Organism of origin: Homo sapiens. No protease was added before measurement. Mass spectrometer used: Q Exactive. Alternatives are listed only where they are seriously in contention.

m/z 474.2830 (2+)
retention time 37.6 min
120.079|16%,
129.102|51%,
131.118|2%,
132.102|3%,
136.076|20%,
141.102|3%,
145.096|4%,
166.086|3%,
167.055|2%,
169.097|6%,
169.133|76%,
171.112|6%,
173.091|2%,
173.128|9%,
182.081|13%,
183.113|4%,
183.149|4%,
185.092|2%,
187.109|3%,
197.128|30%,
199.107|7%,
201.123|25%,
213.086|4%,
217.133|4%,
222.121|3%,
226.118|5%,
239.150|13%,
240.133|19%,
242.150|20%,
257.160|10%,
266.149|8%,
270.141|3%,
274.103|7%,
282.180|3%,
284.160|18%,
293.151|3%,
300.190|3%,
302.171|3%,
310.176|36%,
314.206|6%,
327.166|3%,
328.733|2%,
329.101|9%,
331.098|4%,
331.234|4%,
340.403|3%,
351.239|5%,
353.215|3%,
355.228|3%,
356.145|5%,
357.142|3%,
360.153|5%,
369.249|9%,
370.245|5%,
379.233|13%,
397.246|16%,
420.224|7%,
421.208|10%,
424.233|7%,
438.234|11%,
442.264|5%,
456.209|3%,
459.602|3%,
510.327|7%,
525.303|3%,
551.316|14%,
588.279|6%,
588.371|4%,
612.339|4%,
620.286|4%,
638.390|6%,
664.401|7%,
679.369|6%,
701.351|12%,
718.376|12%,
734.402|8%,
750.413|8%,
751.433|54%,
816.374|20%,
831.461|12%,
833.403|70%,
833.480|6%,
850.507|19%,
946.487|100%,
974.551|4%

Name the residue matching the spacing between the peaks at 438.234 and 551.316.
With a residue mass of 113.084, leucine or isoleucine (L/I) matches the gap of 113.082.

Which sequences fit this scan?
PVSIIQKY
Certainty: near certain, 99%

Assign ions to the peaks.
136.076 is immonium Y; 169.133 is a2+; 182.081 is y1+; 197.128 is b2+; 266.149 is b3-H2O+; 282.180 is int(VSI-H2O); 284.160 is b3+; 293.151 is y2-NH3+; 300.190 is int(VSI); 310.176 is y2+; 314.206 is int(SII); 369.249 is a4+; 370.245 is int(IQK); 379.233 is b4-H2O+; 397.246 is b4+; 420.224 is y3-H2O+; 421.208 is y3-NH3+; 438.234 is y3+; 442.264 is int(SIIQ); 510.327 is b5+; 551.316 is y4+; 638.390 is b6+; 664.401 is y5+; 734.402 is y6-NH3+; 751.433 is y6+; 833.480 is y7-NH3+; 850.507 is y7+

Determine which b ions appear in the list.
b2, b3, b4, b5 and b6.

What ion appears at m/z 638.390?
The peak at m/z 638.390 is the ion b6+, which here means the first 6 residues (PVSIIQ), charge 1+.

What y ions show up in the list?
y1, y2, y3, y4, y5, y6 and y7.